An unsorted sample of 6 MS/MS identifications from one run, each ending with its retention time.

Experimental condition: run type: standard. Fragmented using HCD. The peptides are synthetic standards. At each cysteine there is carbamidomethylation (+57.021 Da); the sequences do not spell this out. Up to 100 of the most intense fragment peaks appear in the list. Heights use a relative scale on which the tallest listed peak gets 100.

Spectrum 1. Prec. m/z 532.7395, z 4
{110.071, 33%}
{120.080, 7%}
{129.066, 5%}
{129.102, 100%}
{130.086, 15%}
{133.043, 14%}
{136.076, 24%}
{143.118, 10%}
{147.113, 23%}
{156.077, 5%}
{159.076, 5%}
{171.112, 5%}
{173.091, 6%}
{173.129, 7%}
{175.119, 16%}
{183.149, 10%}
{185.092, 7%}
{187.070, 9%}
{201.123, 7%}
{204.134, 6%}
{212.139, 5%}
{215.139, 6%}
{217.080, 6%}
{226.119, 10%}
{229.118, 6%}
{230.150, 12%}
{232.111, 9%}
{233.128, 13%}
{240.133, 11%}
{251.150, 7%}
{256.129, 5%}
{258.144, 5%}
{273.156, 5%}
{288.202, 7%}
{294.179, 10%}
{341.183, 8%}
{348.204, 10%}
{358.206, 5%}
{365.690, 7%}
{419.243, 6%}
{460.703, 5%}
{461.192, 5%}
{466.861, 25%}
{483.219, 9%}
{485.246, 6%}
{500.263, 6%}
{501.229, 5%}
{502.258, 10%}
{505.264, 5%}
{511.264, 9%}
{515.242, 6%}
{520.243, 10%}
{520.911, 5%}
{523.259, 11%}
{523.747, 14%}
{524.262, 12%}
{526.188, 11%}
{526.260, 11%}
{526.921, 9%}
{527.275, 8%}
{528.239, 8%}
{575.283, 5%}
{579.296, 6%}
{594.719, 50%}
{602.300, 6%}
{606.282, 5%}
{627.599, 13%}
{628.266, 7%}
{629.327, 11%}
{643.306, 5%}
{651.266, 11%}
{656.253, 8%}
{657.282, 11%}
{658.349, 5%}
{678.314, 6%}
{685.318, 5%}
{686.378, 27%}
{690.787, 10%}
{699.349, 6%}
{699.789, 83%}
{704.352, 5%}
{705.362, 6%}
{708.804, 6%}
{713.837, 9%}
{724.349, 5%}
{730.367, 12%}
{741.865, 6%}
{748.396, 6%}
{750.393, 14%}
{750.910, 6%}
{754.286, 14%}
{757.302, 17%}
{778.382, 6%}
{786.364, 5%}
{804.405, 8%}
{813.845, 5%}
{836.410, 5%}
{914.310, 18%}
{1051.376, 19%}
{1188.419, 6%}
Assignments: y1+ (147.113); y6+ (754.286); y7+ (914.310); y8+ (1051.376); y8++ (526.188); y9+ (1188.419); y9++ (594.719); y10++ (651.266); y11++ (699.789); y11+++ (466.861); y12++ (757.302); y13++ (813.845); b2+ (230.150); b3+ (358.206); b5+ (502.258); b7+ (730.367); b7++ (365.690); y1-H2O+ (129.102); y1-NH3+ (130.086); y2-H2O+ (258.144); y11-H2O++ (690.787); b2-H2O+ (212.139); b3-NH3+ (341.183); precursor-H2O++++ (528.239); internal-PLH (348.204); immonium H (110.071); immonium C(cam) (133.043)
Rank 1: TKQGSLDPLHHCGTCCEK
Confidence in the match: near certain, 99%
Recorded at 17.9 min

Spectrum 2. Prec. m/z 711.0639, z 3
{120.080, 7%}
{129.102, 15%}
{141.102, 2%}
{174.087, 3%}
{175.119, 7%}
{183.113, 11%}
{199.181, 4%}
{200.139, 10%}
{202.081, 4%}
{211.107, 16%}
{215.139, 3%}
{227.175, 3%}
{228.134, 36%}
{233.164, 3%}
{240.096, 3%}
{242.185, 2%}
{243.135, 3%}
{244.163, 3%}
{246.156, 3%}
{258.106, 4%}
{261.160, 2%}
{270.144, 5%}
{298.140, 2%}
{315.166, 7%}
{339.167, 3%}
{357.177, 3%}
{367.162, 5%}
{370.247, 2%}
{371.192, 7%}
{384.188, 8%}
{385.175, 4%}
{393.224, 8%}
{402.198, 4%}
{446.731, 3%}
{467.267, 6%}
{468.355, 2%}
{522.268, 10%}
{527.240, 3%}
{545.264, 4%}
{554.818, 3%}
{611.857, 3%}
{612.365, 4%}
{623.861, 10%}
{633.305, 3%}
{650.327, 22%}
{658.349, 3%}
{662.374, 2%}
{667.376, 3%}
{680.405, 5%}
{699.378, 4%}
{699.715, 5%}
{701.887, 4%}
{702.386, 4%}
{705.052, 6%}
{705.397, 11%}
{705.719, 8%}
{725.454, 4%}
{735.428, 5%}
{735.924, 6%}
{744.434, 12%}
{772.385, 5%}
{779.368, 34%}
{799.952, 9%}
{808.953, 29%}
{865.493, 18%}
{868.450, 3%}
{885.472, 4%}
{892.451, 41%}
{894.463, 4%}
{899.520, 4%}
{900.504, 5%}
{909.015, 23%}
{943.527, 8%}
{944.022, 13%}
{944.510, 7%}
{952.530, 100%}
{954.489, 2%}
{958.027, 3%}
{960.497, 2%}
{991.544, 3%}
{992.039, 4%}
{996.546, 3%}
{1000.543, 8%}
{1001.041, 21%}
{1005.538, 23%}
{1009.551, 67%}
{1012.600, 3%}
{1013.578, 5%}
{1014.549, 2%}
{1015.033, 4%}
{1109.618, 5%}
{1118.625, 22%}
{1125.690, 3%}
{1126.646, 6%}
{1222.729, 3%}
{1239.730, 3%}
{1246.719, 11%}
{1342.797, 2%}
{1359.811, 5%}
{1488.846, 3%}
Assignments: y1+ (175.119); y2+ (246.156); y3+ (393.224); y4+ (522.268); y5+ (650.327); y6+ (779.368); y7+ (892.451); y7++ (446.731); y8+ (1005.538); y9+ (1118.625); y10+ (1246.719); y10++ (623.861); y11+ (1359.811); y11++ (680.405); y12++ (744.434); y13++ (808.953); y14++ (865.493); y15++ (909.015); y16++ (952.530); y17++ (1009.551); b2+ (228.134); b3+ (315.166); b4+ (402.198); b7+ (772.385); b8+ (885.472); b10+ (1126.646); b11+ (1239.730); b16++ (943.527); y5-NH3+ (633.305); y12-H2O++ (735.428); y12-NH3++ (735.924); y13-H2O++ (799.952); y15-NH3++ (900.504); y16-NH3++ (944.022); y17-H2O++ (1000.543); y17-NH3++ (1001.041); b2-NH3+ (211.107); b3-NH3+ (298.140); b4-H2O+ (384.188); b4-NH3+ (385.175); b8-NH3+ (868.450); b9-NH3+ (996.546); b10-NH3+ (1109.618); b10-H2O++ (554.818); b11-NH3++ (611.857); a2+ (200.139); precursor-H2O+++ (705.052); precursor-NH3+++ (705.397); internal-NS-CO (174.087); internal-LL-CO (199.181); internal-NS (202.081); internal-IE-CO (215.139); internal-LL (227.175); internal-LK (242.185); internal-IE (243.135); internal-QLK (370.247); internal-IEQ (371.192); internal-LKLL (468.355); immonium F (120.080)
Rank 1: INSSIEQLKLLLEQEFAR
Confidence in the match: near certain, 99%
Recorded at 57.0 min

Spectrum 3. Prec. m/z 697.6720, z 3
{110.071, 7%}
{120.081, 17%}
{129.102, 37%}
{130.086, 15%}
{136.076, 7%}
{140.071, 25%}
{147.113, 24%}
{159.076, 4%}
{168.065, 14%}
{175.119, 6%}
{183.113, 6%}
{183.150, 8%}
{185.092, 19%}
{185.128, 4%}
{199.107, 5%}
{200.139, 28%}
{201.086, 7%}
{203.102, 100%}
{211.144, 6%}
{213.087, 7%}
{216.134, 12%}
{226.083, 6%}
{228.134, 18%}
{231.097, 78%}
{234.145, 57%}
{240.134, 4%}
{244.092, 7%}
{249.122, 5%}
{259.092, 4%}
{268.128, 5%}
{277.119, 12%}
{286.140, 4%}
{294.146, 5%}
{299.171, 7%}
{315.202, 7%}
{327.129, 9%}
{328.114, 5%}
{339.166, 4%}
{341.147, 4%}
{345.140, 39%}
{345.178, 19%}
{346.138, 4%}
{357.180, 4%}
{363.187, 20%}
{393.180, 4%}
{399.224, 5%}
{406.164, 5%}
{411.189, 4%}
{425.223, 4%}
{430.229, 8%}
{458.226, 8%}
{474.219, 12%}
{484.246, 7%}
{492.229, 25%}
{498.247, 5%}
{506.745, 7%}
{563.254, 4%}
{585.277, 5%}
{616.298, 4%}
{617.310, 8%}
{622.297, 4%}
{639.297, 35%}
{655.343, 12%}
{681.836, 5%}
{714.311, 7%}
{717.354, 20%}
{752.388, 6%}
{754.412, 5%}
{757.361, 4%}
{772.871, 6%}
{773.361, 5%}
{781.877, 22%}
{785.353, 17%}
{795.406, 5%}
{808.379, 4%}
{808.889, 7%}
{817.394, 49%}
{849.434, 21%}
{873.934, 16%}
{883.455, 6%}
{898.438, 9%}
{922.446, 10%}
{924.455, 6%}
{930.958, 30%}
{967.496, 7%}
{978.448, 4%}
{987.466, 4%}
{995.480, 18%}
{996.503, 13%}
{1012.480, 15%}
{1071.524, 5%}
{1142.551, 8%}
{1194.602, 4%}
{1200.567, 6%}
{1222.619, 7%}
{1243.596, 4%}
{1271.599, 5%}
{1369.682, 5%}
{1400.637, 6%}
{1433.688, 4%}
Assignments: y1+ (147.113); y2+ (234.145); y3+ (363.187); y4+ (492.229); y5+ (639.297); y6+ (752.388); y7+ (849.434); y7++ (425.223); y10++ (617.310); y11++ (681.836); y12+ (1433.688); y12++ (717.354); y13++ (781.877); y14++ (817.394); y15++ (873.934); y16++ (930.958); y17++ (995.480); b2+ (231.097); b3+ (345.140); b4+ (458.226); y1-H2O+ (129.102); y1-NH3+ (130.086); y2-H2O+ (216.134); y3-H2O+ (345.178); y4-H2O+ (474.219); y13-H2O++ (772.871); y13-NH3++ (773.361); y16-NH3++ (922.446); b2-H2O+ (213.087); b3-H2O+ (327.129); b3-NH3+ (328.114); a2+ (203.102); a4+ (430.229); internal-PL-CO (183.150); internal-LA (185.128); internal-NL-CO (200.139); internal-AE (201.086); internal-PL (211.144); internal-EN-H2O (226.083); internal-NL (228.134); internal-EN (244.092); internal-FE-CO (249.122); internal-EE (259.092); internal-FE (277.119); internal-NLA (299.171); internal-PLFEE (616.298); immonium F (120.081)
Rank 1: TENLAEAERNNPLFEESK
Confidence in the match: near certain, 99%
Recorded at 35.5 min

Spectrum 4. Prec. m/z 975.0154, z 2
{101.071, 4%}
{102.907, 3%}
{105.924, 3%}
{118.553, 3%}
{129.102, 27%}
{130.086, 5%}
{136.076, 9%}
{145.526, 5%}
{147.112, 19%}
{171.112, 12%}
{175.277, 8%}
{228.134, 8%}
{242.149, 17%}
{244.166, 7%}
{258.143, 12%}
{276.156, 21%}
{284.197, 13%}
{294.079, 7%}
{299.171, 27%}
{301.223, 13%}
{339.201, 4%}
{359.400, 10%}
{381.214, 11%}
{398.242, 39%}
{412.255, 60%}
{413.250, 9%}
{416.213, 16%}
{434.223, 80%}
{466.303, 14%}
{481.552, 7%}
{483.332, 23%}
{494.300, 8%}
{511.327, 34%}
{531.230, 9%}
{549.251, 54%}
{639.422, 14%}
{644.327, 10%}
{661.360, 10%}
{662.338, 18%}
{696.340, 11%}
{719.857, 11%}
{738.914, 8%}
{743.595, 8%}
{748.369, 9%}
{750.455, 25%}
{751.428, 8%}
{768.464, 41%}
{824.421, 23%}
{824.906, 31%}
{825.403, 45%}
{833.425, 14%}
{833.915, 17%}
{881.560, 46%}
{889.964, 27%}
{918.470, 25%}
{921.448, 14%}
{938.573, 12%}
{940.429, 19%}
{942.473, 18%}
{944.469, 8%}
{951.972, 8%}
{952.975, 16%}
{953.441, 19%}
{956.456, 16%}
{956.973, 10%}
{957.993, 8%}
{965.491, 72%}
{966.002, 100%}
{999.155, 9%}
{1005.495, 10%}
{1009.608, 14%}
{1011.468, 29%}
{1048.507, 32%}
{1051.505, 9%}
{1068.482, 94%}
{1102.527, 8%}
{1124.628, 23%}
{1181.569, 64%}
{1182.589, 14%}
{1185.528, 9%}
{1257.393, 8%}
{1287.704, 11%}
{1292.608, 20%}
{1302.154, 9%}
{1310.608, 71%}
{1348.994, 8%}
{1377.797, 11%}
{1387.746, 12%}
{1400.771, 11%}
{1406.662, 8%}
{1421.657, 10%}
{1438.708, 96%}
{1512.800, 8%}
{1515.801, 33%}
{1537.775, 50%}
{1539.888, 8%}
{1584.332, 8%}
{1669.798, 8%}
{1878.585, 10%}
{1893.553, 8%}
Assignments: y1+ (147.112); y2+ (276.156); y4+ (434.223); y5+ (549.251); y6+ (662.338); y7+ (825.403); y8+ (940.429); y9+ (1011.468); y10+ (1068.482); y11+ (1181.569); y12+ (1310.608); y13+ (1438.708); y13++ (719.857); y14+ (1537.775); y15++ (833.425); y16++ (889.964); y17++ (918.470); b2+ (171.112); b3+ (284.197); b4+ (412.255); b5+ (511.327); b6+ (639.422); b7+ (768.464); b8+ (881.560); b9+ (938.573); b10+ (1009.608); b11+ (1124.628); b12+ (1287.704); b13+ (1400.771); b14+ (1515.801); y1-H2O+ (129.102); y1-NH3+ (130.086); y2-H2O+ (258.143); y4-H2O+ (416.213); y6-H2O+ (644.327); y12-H2O+ (1292.608); y13-NH3+ (1421.657); y15-H2O++ (824.421); y15-NH3++ (824.906); b5-NH3+ (494.300); b7-H2O+ (750.455); b7-NH3+ (751.428); a5+ (483.332); precursor-H2O++ (966.002); internal-QV (228.134); internal-LQ (242.149); internal-GLQ (299.171); internal-GLQV (398.242); immonium Q (101.071); immonium Y (136.076)
Rank 1: IGLQVKELGADYIDGTEK
Confidence in the match: near certain, 99%
Recorded at 39.7 min

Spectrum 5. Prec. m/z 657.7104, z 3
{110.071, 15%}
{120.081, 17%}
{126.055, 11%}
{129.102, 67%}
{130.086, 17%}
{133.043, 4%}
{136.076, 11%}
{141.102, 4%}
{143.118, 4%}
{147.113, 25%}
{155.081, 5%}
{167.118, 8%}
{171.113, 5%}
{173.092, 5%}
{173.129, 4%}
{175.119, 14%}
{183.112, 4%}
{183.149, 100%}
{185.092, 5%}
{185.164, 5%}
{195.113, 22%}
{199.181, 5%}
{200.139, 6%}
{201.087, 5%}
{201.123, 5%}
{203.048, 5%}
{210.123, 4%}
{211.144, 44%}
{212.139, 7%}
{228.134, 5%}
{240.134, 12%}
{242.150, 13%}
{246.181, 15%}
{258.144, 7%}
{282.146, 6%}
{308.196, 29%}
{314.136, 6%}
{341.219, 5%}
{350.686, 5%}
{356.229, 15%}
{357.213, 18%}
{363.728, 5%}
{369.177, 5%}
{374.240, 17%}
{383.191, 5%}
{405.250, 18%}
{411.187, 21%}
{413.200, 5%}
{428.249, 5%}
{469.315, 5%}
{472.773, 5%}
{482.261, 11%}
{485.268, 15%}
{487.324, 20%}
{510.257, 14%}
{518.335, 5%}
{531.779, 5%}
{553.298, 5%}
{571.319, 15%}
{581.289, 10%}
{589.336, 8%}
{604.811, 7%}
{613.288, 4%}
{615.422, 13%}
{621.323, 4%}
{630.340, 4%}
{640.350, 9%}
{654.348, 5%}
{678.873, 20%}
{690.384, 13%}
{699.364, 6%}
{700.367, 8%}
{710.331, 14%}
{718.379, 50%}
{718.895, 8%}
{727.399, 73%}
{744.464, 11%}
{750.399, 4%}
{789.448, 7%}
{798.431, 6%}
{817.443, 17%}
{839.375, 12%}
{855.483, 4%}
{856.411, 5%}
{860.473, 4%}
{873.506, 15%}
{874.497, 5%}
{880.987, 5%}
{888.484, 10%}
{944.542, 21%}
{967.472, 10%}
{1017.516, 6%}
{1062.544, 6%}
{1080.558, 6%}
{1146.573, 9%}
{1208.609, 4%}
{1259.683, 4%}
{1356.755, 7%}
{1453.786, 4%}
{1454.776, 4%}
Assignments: y1+ (147.113); y2+ (246.181); y3+ (374.240); y4+ (487.324); y5+ (615.422); y6+ (744.464); y7+ (873.506); y8+ (944.542); y8++ (472.773); y11+ (1259.683); y11++ (630.340); y12++ (678.873); y13+ (1453.786); y13++ (727.399); y16++ (880.987); b2+ (211.144); b3+ (308.196); b4+ (405.250); b5+ (518.335); y1-H2O+ (129.102); y1-NH3+ (130.086); y3-H2O+ (356.229); y3-NH3+ (357.213); y4-H2O+ (469.315); y6-H2O++ (363.728); y7-H2O++ (428.249); a2+ (183.149); internal-VA-CO (143.118); internal-PP-CO (167.118); internal-VA (171.113); internal-AE-CO (173.092); internal-PS (185.092); internal-PP (195.113); internal-QV-CO (200.139); internal-AE (201.087); internal-QV (228.134); internal-EK-H2O (240.134); internal-IQ (242.150); internal-EK (258.144); internal-PPS (282.146); internal-PSE (314.136); internal-IQV (341.219); internal-PPSE (411.187); internal-PSEV (413.200); internal-PPSEV (510.257); internal-PPLPPS (589.336); internal-PLPPSE (621.323)
Rank 1: PLPPLPPSEVAEEKIQVK
Confidence in the match: near certain, 99%
Recorded at 39.1 min

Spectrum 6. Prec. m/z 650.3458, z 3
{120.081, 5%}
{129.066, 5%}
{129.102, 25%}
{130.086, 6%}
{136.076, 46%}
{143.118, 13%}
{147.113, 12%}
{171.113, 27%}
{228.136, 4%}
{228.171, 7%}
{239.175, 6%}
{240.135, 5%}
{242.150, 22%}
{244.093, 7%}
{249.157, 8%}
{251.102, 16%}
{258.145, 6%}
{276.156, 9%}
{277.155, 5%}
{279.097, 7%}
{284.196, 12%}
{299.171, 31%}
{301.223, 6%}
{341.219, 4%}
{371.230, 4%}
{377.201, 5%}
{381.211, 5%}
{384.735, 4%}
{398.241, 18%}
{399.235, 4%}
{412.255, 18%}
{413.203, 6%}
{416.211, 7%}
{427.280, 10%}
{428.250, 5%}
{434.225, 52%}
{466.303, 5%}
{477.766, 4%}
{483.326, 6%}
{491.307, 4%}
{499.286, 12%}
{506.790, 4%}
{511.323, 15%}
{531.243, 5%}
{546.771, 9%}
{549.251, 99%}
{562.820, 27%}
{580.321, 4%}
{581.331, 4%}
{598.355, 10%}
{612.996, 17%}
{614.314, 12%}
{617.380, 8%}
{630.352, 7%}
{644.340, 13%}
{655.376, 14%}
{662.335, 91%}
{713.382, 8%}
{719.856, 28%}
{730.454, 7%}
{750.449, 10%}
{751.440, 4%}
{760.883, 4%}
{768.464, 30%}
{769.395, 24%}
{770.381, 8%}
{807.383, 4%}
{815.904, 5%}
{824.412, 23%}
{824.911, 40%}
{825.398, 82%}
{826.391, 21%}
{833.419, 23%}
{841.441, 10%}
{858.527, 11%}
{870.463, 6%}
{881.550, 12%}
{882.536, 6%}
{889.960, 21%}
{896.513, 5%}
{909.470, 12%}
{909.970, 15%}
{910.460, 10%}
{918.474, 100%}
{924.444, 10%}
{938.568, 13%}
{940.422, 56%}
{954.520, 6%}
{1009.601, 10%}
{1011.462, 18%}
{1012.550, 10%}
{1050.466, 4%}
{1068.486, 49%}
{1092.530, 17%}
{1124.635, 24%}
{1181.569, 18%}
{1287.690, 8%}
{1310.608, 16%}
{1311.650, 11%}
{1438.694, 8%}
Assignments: y1+ (147.113); y2+ (276.156); y3+ (377.201); y4+ (434.225); y5+ (549.251); y6+ (662.335); y7+ (825.398); y7++ (413.203); y8+ (940.422); y9+ (1011.462); y10+ (1068.486); y11+ (1181.569); y12+ (1310.608); y13+ (1438.694); y13++ (719.856); y14++ (769.395); y15++ (833.419); y16++ (889.960); y17++ (918.474); b2+ (171.113); b3+ (284.196); b4+ (412.255); b5+ (511.323); b7+ (768.464); b7++ (384.735); b8+ (881.550); b9+ (938.568); b10+ (1009.601); b11+ (1124.635); b11++ (562.820); b12+ (1287.690); y1-H2O+ (129.102); y1-NH3+ (130.086); y2-H2O+ (258.145); y4-H2O+ (416.211); y5-H2O+ (531.243); y7-H2O+ (807.383); y10-H2O+ (1050.466); y14-NH3++ (760.883); y15-H2O++ (824.412); y15-NH3++ (824.911); y17-H2O++ (909.470); y17-NH3++ (909.970); b7-H2O+ (750.449); b7-NH3+ (751.440); a2+ (143.118); a5+ (483.326); internal-GA (129.066); internal-QV (228.136); internal-VK (228.171); internal-LQ (242.150); internal-GAD (244.093); internal-YI-CO (249.157); internal-DY-CO (251.102); internal-YI (277.155); internal-DY (279.097); internal-GLQ (299.171); internal-LQV (341.219); internal-KEL (371.230); internal-GLQV (398.241); internal-KELG (428.250); immonium Y (136.076)
Rank 1: IGLQVKELGADYIDGTEK
Confidence in the match: near certain, 99%
Recorded at 39.8 min